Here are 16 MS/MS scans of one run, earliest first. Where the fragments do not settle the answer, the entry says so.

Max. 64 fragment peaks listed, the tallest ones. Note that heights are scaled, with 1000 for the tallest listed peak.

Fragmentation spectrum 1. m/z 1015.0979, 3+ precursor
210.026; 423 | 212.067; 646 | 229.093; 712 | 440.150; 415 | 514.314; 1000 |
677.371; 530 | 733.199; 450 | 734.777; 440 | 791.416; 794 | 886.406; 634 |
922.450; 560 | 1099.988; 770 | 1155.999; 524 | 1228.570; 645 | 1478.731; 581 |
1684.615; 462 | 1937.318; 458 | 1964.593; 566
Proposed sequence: NNNNMEQGNQEYENENAQMNYPNKR - good
Fragment assignments: 514.314 [y(4)], 791.416 [y(6)], 1099.988 [y(18)++], 229.093 [b(2)], 212.067 [b(2)-NH3], 922.450 [y(7)], 677.371 [y(5)], 440.150 [b(4)-NH3]

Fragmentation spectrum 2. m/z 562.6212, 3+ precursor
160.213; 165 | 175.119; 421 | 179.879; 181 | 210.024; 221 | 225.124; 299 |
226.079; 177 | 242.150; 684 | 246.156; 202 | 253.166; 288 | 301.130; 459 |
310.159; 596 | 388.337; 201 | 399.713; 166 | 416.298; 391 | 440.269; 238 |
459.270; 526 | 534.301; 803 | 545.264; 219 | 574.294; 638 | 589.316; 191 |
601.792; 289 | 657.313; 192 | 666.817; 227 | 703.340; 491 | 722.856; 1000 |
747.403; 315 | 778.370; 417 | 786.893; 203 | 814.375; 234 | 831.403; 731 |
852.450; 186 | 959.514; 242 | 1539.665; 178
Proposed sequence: LQLENEKQEN(deam)GNLR - firm
Fragment assignments: 722.856 [y(12)++], 831.403 [y(7)], 242.150 [b(2)], 574.294 [y(5)], 459.270 [y(4)], 703.340 [y(6)], 175.119 [y(1)], 778.370 [y(13)-NH3++], 225.124 [b(2)-NH3], 601.792 [y(10)++], 814.375 [y(7)-NH3], 786.893 [y(13)++], 657.313 [y(11)-H2O++]

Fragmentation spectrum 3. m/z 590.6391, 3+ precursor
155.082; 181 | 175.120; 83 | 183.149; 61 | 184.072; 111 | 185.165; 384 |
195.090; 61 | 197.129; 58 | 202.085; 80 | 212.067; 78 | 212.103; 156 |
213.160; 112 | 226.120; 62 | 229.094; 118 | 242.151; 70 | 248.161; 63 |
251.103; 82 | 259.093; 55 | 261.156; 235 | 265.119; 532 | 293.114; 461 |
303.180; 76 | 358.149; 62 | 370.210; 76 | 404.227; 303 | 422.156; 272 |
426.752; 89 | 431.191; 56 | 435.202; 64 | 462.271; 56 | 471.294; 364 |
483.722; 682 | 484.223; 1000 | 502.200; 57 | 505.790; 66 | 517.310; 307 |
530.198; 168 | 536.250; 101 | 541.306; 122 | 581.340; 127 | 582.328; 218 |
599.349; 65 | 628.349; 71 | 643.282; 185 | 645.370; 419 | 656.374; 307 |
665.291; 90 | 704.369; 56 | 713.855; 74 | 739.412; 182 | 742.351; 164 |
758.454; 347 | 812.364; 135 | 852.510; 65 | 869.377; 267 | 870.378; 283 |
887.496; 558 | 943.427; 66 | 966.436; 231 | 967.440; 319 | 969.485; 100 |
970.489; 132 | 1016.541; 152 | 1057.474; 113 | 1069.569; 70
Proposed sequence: DYNHIVSNNIQPINK via the M+1 peak - firm
Fragment assignments: 471.294 [y(4)], 261.156 [y(2)], 582.328 [y(5)-NH3], 643.282 [b(5)], 530.198 [b(4)], 742.351 [b(6)], 812.364 [b(7)-NH3], 1057.474 [b(9)], 251.103 [a(2)], 943.427 [b(8)], 599.349 [y(5)], 502.200 [a(4)]

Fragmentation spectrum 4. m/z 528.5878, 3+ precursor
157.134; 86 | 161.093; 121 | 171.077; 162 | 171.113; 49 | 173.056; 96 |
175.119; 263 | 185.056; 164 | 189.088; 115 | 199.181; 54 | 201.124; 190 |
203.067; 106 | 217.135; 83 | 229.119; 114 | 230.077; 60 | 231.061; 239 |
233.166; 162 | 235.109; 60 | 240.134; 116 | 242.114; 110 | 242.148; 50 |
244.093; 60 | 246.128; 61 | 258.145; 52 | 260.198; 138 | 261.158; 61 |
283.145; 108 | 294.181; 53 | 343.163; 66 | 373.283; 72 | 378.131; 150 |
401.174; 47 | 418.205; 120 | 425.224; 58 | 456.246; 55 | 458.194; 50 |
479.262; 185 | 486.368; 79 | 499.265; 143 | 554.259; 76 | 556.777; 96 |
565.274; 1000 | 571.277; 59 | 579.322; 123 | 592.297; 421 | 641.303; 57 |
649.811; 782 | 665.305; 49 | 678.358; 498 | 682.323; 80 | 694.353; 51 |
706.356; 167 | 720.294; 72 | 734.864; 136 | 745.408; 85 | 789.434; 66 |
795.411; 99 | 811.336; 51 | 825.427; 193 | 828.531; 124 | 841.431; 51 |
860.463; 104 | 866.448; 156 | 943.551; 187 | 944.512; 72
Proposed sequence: N(deam)GLDADRFDYLQR - firm
Fragment assignments: 649.811 [y(10)++], 592.297 [y(9)++], 175.119 [y(1)], 706.356 [y(11)++], 499.265 [y(7)++], 734.864 [y(12)++], 579.322 [y(4)], 173.056 [b(2)], 556.777 [y(8)++], 258.145 [a(3)], 694.353 [y(5)]

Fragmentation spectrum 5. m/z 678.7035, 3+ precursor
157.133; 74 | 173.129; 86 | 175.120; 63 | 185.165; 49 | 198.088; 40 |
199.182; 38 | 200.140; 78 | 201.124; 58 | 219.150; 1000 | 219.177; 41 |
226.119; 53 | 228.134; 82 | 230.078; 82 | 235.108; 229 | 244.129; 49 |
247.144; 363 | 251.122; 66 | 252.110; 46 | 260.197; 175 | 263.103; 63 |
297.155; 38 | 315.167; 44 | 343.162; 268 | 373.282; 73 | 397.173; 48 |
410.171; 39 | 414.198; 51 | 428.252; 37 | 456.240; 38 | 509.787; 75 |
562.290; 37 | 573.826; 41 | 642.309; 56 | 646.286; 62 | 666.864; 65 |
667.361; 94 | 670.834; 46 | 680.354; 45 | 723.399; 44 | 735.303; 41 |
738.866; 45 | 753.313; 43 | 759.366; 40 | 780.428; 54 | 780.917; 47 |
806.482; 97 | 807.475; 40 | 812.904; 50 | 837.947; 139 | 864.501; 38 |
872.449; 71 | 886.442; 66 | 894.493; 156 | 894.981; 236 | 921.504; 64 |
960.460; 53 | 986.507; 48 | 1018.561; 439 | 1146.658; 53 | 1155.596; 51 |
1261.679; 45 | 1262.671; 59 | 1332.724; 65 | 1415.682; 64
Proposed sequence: FVIDNLADKPN(deam)GNYVILK - good or FVIDNLADKPNGN(deam)YVILK - speculative
The fragments leave the site open.
Fragment assignments for the leading candidate: 219.150 [a(2)], 1018.561 [y(9)], 247.144 [b(2)], 343.162 [int. IDN], 260.197 [y(2)], 894.493 [y(16)++], 837.947 [y(15)++], 806.482 [y(7)], 667.361 [y(12)++ M+1], 230.078 [int. DN], 228.134 [int. NL], 200.140 [int. NL-CO], 509.787 [y(9)++], 373.282 [y(3)], 1332.724 [y(12)], 666.864 [y(12)++], 921.504 [y(8)], 646.286 [int. PN(deam)GNYV], 780.428 [y(14)++], 1146.658 [y(10)], 414.198 [int. DNLA], 244.129 [int. DK], 1261.679 [y(11)], 723.399 [y(13)++], 315.167 [int. ADK], 573.826 [y(10)++], 428.252 [int. LADK]

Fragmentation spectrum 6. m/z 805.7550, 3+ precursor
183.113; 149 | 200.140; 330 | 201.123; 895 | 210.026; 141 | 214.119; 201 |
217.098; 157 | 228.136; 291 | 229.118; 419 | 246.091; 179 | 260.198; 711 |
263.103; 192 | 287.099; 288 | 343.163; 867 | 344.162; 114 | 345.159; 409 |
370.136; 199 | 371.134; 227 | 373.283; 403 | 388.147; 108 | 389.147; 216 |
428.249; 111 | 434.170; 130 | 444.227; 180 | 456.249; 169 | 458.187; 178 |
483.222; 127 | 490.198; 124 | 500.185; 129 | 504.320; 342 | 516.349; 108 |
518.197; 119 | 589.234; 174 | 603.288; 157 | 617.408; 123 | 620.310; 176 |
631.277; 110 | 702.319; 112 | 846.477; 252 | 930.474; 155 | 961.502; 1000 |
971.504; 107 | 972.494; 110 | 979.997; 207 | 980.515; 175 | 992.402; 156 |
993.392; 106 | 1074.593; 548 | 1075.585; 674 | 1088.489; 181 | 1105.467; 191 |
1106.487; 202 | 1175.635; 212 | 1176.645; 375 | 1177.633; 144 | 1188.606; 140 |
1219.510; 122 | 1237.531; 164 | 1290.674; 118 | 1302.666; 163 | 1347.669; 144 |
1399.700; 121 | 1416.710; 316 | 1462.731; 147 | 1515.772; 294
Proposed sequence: DLNIVNMVVNNNISNDEQIKK via the M+1 peak - firm
Fragment assignments: 961.502 [y(8)], 201.123 [a(2)], 343.163 [b(3)], 1074.593 [y(9)], 229.118 [b(2)], 345.159 [int. VNM], 1416.710 [y(12)], 1515.772 [y(13)], 979.997 [y(17)++], 444.227 [int. VNMV], 980.515 [b(9)-H2O], 456.249 [b(4)], 1302.666 [y(11)], 930.474 [y(16)++], 1188.606 [y(10)], 1399.700 [y(12)-NH3], 428.249 [a(4)], 516.349 [y(4)], 971.504 [y(17)-NH3++]

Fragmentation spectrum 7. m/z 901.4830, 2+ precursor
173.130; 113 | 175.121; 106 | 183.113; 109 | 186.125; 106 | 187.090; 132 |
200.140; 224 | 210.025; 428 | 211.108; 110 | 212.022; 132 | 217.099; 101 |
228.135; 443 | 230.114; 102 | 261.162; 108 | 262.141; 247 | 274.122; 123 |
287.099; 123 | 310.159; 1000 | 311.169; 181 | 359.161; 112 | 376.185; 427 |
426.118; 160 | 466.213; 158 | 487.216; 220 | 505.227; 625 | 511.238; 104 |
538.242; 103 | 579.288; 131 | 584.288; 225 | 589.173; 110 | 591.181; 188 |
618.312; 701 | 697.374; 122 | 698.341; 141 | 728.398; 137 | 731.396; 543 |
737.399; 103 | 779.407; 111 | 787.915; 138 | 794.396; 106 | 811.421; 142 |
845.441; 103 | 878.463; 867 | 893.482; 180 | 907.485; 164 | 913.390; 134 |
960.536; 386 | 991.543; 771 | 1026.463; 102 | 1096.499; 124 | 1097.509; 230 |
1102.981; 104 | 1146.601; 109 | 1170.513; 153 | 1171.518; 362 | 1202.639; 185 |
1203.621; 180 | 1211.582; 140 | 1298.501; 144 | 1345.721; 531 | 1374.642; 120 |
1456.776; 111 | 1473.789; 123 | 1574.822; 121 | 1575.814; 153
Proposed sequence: LNTQK(bio)LFLLENDK - good
Fragment assignments: 878.463 [y(7)], 991.543 [y(8)], 618.312 [y(5)], 505.227 [y(4)], 731.396 [y(6)], 1345.721 [y(9)], 228.135 [b(2)], 376.185 [y(3)], 262.141 [y(2)], 584.288 [int. TQK(bio)], 200.140 [a(2)], 487.216 [y(4)-H2O], 311.169 [b(3)-H2O], 907.485 [b(6)-NH3], 1575.814 [y(11) M+1], 811.421 [b(5)], 787.915 [y(11)++], 728.398 [y(10)-H2O++], 1473.789 [y(10)], 697.374 [int. TQK(bio)L], 1574.822 [y(11)], 359.161 [y(3)-NH3], 779.407 [y(11)-NH3++], 211.108 [b(2)-NH3], 261.162 [int. LF], 794.396 [b(5)-NH3], 737.399 [y(10)++], 230.114 [int. TQ]

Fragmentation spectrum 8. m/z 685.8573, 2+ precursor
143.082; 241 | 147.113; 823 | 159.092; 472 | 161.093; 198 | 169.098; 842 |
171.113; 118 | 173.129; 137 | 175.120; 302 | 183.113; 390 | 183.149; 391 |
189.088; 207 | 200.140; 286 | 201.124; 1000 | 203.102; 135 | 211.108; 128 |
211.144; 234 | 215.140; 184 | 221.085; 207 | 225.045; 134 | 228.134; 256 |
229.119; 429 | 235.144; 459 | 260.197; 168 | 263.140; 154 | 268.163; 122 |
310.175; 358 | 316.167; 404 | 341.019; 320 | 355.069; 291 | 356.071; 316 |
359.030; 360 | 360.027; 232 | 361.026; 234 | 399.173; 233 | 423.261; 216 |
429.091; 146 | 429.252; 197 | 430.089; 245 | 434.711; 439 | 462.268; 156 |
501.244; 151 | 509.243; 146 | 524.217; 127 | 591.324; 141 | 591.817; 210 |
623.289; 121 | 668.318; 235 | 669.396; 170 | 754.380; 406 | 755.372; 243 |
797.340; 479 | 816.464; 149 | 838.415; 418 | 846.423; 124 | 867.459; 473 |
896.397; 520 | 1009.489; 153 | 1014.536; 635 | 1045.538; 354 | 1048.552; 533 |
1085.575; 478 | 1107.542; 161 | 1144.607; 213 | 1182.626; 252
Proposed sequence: STPAFLYEMALK - firm
Fragment assignments: 147.113 [y(1)], 1014.536 [y(8)], 1085.575 [y(9)], 867.459 [y(7)], 754.380 [y(6)], 316.167 [int. PAF], 1182.626 [y(10)], 591.817 [y(10)++], 189.088 [b(2)], 161.093 [a(2)], 429.252 [int. PAFL], 260.197 [y(2)], 591.324 [y(5)]

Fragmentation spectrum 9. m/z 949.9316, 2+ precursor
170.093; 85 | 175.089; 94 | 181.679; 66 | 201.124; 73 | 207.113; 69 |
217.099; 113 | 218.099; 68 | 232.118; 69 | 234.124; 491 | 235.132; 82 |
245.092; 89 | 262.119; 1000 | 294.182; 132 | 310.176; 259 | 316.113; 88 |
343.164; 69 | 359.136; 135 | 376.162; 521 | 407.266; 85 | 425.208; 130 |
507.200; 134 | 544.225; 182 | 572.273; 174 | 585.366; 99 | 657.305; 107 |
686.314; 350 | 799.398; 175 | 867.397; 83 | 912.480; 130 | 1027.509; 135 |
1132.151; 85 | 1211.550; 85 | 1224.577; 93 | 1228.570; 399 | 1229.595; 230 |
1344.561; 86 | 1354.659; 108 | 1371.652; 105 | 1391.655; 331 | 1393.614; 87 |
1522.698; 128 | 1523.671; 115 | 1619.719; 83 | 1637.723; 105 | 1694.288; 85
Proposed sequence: NFNMYSNDLLNFDYK via the M+1 peak - firm
Fragment assignments: 262.119 [b(2)], 376.162 [b(3)], 234.124 [a(2)], 1228.570 [y(10)], 686.314 [y(5)], 1391.655 [y(11)], 310.176 [y(2)], 799.398 [y(6)], 572.273 [y(4)], 359.136 [b(3)-NH3], 1027.509 [y(8)], 507.200 [b(4)], 912.480 [y(7)], 425.208 [y(3)], 1522.698 [y(12)], 245.092 [b(2)-NH3], 1211.550 [y(10)-NH3], 1619.719 [y(13)-NH3], 343.164 [int. NDL]

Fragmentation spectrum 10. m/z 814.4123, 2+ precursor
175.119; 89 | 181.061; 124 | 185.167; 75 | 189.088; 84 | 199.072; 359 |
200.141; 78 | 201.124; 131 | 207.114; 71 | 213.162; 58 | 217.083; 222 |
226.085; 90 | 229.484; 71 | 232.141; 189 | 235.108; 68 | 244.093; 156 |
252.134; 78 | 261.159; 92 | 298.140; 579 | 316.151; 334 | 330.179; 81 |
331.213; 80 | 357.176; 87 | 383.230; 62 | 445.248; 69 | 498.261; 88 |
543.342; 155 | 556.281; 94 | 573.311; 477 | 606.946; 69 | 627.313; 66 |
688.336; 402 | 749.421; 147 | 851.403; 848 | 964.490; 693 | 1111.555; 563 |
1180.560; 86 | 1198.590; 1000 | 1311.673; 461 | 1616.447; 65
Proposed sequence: ESVLSFLYDQNVGR via the M+1 peak - firm
Fragment assignments: 1198.590 [y(10)], 851.403 [y(7)], 964.490 [y(8)], 298.140 [b(3)-H2O], 1111.555 [y(9)], 573.311 [y(5)], 1311.673 [y(11)], 688.336 [y(6)], 199.072 [b(2)-H2O], 316.151 [b(3)], 217.083 [b(2)], 232.141 [y(2)], 244.093 [int. DQ], 201.124 [int. LS], 556.281 [y(9)++], 261.159 [int. FL], 175.119 [y(1)], 498.261 [b(5)-H2O], 189.088 [a(2)], 331.213 [y(3)], 185.167 [int. VL-CO], 207.114 [int. SF-CO], 235.108 [int. SF], 213.162 [int. VL]

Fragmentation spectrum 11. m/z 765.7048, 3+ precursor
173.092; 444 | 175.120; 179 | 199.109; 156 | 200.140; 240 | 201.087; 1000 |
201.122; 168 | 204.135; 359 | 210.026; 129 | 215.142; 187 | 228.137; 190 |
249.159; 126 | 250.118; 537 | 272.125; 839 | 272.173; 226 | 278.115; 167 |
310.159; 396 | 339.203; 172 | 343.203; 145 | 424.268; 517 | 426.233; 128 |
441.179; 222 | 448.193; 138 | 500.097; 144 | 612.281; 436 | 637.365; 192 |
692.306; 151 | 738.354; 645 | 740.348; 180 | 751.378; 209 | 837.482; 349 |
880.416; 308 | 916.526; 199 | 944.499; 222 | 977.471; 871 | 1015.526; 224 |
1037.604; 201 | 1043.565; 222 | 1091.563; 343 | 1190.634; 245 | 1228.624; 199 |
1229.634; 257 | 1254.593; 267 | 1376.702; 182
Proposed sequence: AEAVFADNTFGEVN(deam)LHDFIGK - fair
Fragment assignments: 201.087 [b(2)], 272.125 [b(3)], 173.092 [a(2)], 204.135 [y(2)], 880.416 [y(16)-H2O++], 1229.634 [y(11)], 1043.565 [y(9)], 944.499 [y(8)], 1376.702 [y(12)]

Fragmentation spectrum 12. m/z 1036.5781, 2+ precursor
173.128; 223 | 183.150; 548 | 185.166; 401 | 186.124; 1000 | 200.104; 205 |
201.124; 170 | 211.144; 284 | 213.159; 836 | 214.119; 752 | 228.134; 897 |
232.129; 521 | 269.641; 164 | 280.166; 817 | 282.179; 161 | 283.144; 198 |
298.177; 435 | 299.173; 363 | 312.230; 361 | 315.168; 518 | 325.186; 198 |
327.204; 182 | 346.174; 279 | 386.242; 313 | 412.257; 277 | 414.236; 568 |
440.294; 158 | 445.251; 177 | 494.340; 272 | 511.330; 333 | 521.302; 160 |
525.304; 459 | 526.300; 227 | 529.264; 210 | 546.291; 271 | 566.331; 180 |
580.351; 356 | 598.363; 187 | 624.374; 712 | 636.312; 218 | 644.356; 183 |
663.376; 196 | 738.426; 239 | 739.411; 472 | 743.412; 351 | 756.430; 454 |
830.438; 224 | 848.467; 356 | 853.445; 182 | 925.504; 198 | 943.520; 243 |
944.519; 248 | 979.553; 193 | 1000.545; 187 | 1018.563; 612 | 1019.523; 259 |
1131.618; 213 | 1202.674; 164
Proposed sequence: VLVQASYSIGIANPISLNVN - firm
Fragment assignments: 213.159 [b(2)], 280.166 [int. PIS-H2O], 214.119 [y(2)-H2O], 624.374 [int. PISLNV], 1018.563 [b(10)], 414.236 [int. SLNV], 232.129 [y(2)], 315.168 [int. SLN], 739.411 [y(7)-NH3], 525.304 [int. PISLN], 756.430 [y(7)], 298.177 [int. PIS], 185.166 [a(2)], 299.173 [int. VQA], 312.230 [b(3)], 580.351 [b(6)-H2O], 848.467 [b(8)], 743.412 [b(7)-H2O], 511.330 [b(5)], 346.174 [y(3)], 412.257 [int. LVQA], 546.291 [y(5)], 944.519 [b(9)-NH3], 943.520 [b(9)-H2O], 738.426 [y(7)-H2O], 830.438 [b(8)-H2O], 529.264 [y(5)-NH3], 283.144 [int. ANP], 1000.545 [b(10)-H2O], 598.363 [b(6)], 327.204 [int. LNV], 853.445 [y(8)-NH3], 1202.674 [b(12)], 440.294 [b(4)]

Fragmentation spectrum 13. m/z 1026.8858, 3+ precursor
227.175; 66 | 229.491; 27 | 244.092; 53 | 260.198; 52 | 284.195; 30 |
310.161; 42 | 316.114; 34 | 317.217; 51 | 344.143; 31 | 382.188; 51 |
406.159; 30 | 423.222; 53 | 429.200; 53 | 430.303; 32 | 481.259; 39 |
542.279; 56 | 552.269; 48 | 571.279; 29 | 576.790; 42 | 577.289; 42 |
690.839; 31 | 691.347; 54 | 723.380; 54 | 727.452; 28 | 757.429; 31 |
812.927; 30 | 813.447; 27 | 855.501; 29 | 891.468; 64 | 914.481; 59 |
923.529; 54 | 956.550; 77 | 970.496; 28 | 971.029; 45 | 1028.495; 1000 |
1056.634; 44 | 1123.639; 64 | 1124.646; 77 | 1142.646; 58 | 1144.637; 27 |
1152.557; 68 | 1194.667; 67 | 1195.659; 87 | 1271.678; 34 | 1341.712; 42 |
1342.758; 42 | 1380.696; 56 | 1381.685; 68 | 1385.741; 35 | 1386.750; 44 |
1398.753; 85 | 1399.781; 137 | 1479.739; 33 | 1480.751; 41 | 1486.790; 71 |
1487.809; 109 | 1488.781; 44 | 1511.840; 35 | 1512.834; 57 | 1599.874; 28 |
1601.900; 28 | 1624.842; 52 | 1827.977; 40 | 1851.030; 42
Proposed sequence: MIHVIESVQDIDVITDQSVTQK(bio)ILK - good
Fragment assignments: 956.550 [y(6)], 1124.646 [y(8)-H2O], 1486.790 [y(11)], 1152.557 [b(10)], 891.468 [b(8)-H2O], 1142.646 [y(8)], 1380.696 [b(12)], 723.380 [b(6)], 260.198 [y(2)], 382.188 [b(3)], 1386.750 [y(10) M+1], 576.790 [b(10)++], 577.289 [b(10)++ M+1], 1480.751 [b(13) M+1], 481.259 [b(4)], 1385.741 [y(10)], 1479.739 [b(13)], 690.839 [b(12)++], 344.143 [int. DID], 855.501 [y(5)], 1599.874 [y(12)], 727.452 [y(4)]

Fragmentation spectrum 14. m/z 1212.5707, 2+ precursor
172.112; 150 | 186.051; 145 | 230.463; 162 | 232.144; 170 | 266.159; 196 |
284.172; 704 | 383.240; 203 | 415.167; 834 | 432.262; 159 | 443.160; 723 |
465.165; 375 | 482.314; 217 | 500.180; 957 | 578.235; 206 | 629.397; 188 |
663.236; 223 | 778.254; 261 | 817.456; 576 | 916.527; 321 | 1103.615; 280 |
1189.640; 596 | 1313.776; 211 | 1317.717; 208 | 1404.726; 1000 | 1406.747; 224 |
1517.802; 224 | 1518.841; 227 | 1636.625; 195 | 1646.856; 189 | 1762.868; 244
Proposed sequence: C(pyrocam)EGIGYDELSQSWVSTFVVHK - fair
Fragment assignments: 1404.726 [y(12)], 500.180 [b(5)], 415.167 [a(4)], 443.160 [b(4)], 284.172 [y(2)], 1189.640 [y(10)], 817.456 [y(7)], 465.165 [int. GYDE], 916.527 [y(8)], 1517.802 [y(13)], 663.236 [b(6)], 482.314 [y(4)], 383.240 [y(3)], 1646.856 [y(14)]

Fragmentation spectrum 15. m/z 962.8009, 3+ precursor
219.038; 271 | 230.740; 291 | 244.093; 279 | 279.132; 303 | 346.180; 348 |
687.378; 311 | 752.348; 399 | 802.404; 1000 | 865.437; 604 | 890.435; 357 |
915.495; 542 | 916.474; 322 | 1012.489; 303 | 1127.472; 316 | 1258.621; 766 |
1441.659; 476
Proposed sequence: IHNC(cam)NLLFNEDASVDDLIDVIEGNR via the M+1 peak - good
Fragment assignments: 802.404 [y(7)], 1258.621 [y(11)], 865.437 [b(7)], 915.495 [y(8)], 1441.659 [b(12)], 752.348 [b(6)], 346.180 [y(3)], 687.378 [y(6)], 1012.489 [b(8)], 244.093 [int. NE]

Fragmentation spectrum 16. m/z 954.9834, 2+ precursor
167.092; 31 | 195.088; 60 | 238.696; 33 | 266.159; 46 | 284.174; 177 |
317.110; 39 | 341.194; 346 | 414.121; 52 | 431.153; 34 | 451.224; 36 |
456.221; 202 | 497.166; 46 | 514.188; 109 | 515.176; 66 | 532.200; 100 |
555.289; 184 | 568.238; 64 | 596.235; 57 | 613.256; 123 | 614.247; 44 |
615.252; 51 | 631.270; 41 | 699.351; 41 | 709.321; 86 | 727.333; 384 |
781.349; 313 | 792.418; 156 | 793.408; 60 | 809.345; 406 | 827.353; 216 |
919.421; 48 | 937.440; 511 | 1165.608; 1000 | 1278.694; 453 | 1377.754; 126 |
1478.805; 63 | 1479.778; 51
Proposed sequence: NSN(deam)NTVLPYLPMLFER - fair or N(deam)SNNTVLPYLPMLFER - speculative
The fragments leave the site open.
Fragment assignments for the leading candidate: 1165.608 [y(9)], 1278.694 [y(10)], 727.333 [b(7)-NH3], 1377.754 [y(11)], 613.256 [b(6)-H2O], 514.188 [b(5)-H2O], 532.200 [b(5)], 515.176 [b(5)-NH3], 1478.805 [y(12)], 414.121 [b(4)-NH3], 614.247 [b(6)-NH3], 631.270 [b(6)], 317.110 [b(3)], 431.153 [b(4)]

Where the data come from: For digestion, trypsin was used. Fragment ions were generated by HCD.